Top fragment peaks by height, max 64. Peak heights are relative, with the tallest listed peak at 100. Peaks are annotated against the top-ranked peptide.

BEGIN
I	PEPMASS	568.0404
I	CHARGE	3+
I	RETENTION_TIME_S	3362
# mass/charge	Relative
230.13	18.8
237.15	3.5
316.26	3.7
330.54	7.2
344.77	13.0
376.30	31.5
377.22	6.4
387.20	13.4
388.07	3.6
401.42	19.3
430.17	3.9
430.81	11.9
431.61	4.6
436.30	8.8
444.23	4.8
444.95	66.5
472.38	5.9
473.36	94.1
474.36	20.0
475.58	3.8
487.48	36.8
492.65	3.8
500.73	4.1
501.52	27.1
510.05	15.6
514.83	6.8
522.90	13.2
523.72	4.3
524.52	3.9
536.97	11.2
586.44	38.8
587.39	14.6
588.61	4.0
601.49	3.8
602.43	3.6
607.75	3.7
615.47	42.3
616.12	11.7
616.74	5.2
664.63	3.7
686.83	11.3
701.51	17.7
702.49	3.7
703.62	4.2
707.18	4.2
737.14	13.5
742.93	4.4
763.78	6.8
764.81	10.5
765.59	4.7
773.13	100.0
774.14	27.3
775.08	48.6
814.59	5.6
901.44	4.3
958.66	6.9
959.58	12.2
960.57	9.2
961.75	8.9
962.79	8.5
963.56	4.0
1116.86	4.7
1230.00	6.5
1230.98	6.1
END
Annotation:
y1: 376.30
y2: 473.36
y2++: 237.15
y3: 586.44
y4: 701.51
y5: 814.59
y6: 901.44
y8++: 686.83
b2++: 344.77
b3++: 401.42
b4++: 444.95
b5++: 501.52
b6: 1116.86
b7: 1230.00
b7++: 615.47
y1 isotope: 377.22
y2 isotope: 474.36
y3 isotope: 587.39
y4 isotope: 702.49
b7 isotope: 1230.98
ID: [+229.1629]-TK[+229.1629]LSIDLPK[+229.1629]
Confidence in the match: 99%
Modified residues: a TMT 6/10/11-plex tag on the N-terminus, a TMT 6/10/11-plex tag on K2 and a TMT 6/10/11-plex tag on K9 | Chemical formula: C70[13C]12H143N14[15N]3O20 | Theoretical neutral mass: 1701.1009 Da | Mass error: -0.9 ppm | Matched intensity: 47% | Cleavages seen: 8 of 8 | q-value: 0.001 | Precursor neutral mass: 1701.099 Da | Residues the ladder does not order: none

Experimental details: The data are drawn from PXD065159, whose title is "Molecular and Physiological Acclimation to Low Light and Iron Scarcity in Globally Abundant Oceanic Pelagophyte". Species: Pelagomonas calceolata. Protein cleavage by trypsin. Note that the data were acquired on LTQ Orbitrap Velos with CID fragmentation. Low-resolution MS/MS; allow 0.5 m/z on fragment masses.